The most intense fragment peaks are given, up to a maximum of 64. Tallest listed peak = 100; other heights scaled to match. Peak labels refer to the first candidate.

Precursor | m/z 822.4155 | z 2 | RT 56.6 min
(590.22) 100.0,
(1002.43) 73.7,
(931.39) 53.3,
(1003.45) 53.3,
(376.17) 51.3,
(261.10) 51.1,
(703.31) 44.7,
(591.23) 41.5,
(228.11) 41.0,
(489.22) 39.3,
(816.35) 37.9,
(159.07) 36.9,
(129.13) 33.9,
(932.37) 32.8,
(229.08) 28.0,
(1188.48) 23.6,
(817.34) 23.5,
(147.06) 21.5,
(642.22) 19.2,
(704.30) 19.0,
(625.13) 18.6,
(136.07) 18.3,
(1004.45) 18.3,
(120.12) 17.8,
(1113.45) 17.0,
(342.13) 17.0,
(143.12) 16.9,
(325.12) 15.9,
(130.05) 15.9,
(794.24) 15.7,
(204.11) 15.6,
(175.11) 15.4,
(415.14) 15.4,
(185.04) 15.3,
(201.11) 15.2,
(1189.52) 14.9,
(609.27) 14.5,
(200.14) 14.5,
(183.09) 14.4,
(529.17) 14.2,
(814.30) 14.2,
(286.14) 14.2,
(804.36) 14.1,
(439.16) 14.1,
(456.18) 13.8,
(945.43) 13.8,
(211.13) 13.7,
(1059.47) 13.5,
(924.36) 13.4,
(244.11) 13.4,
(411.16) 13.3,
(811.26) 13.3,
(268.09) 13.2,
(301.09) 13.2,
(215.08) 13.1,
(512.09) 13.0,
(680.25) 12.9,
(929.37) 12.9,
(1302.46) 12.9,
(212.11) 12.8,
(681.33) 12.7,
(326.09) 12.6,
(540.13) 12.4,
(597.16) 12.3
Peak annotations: 147.06 = y1, 204.11 = y2, 261.10 = y3, 376.17 = y4, 489.22 = y5, 590.22 = y6, 703.31 = y7, 816.35 = y8, 931.39 = y9, 1002.43 = y10, 1188.48 = y11, 1302.46 = y12, 228.11 = b2, 342.13 = b3, 456.18 = b4, 642.22 = b5, 244.11 = y3-NH3, 211.13 = b2-NH3, 325.12 = b3-NH3, 439.16 = b4-NH3, 625.13 = b5-NH3, 811.26 = b7-NH3, 924.36 = b8-NH3, 200.14 = a2, 591.23 = y6 13C, 704.30 = y7 13C, 817.34 = y8 13C, 932.37 = y9 13C, 1003.45 = y10 13C, 1189.52 = y11 13C
Assignment: INNNE(+57.02)ADLITLDGGK (very likely)
Molecular formula: C68H114N20O27
Monoisotopic mass: 1642.8162 Da
Error: +0.1 ppm
Bonds covered: 13 of 14
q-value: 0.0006
Organism: Exaiptasia diaphana
Precursor neutral mass: 1642.816 Da
Residues whose order the peaks leave open: I1-N2

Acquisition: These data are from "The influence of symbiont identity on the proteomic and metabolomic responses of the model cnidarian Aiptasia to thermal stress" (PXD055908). Species: Exaiptasia diaphana. Conditions of this sample: material: host tissue fraction (symbionts removed). The protease used was trypsin. Fragmentation by HCD; spectra measured on Orbitrap Fusion Lumos. Fragment m/z values are accurate only to about 0.5.